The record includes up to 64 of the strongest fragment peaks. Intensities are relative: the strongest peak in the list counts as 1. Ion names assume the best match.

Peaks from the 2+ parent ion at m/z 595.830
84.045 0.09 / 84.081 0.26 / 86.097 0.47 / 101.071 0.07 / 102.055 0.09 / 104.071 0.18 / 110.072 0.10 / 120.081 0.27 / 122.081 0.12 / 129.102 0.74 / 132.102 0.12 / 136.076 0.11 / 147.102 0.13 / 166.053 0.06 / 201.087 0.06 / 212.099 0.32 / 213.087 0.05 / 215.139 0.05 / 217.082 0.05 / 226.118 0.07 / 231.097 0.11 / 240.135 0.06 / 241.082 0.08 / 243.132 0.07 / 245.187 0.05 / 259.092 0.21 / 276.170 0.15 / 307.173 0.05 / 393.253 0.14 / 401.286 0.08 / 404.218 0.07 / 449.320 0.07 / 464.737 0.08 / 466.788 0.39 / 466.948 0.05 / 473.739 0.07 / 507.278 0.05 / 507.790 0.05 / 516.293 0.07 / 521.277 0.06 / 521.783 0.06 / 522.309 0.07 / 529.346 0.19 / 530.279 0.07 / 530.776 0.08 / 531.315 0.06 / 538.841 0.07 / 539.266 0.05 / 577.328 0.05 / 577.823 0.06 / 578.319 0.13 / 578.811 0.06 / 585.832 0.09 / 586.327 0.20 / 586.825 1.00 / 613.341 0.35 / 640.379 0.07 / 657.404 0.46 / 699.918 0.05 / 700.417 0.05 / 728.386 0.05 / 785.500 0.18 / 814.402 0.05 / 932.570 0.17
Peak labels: immonium E-H2O = 84.045, immonium K-NH3 = 84.081, immonium L/I = 86.097, immonium Q = 101.071, a1 = 102.055, immonium F = 120.081, y1 = 132.102, a2 = 231.097, b2-H2O = 241.082, y2 = 245.187, b2 = 259.092, FK internal = 276.170, y6^2+ = 393.253, y3 = 401.286, b7-H2O^2+ = 464.737, y7^2+ = 466.788, b7^2+ = 473.739, b8-H2O^2+ = 521.277, y8-H2O^2+ = 522.309, y4 = 529.346, b8^2+ = 530.279, b8^2+ 13C = 530.776, y8^2+ = 531.315, parent-H2O^2+ = 586.825, y5-NH3 = 640.379, y5 = 657.404, y6 = 785.500, y7 = 932.570
Possible sequences:
  EEFKQQRLL, 0.99
Formula: C53H87N15O16 | Bonds covered: 8 of 8 | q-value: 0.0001 | Organism: Homo sapiens | Precursor neutral mass: 1189.645 Da | Stretches of unproven order: none

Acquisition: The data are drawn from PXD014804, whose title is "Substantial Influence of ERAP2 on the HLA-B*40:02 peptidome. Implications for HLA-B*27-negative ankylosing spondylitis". The specimen is from Homo sapiens. Conditions of this sample: strain: HMy2.C1R transfected with HLA-B*40:02; material: B lymphoblastoid cells; extract: HLA class I-bound peptides (W6/32 immunoaffinity, acid elution). The samples were not digested with a protease. Instrument = Q Exactive; fragmentation = HCD.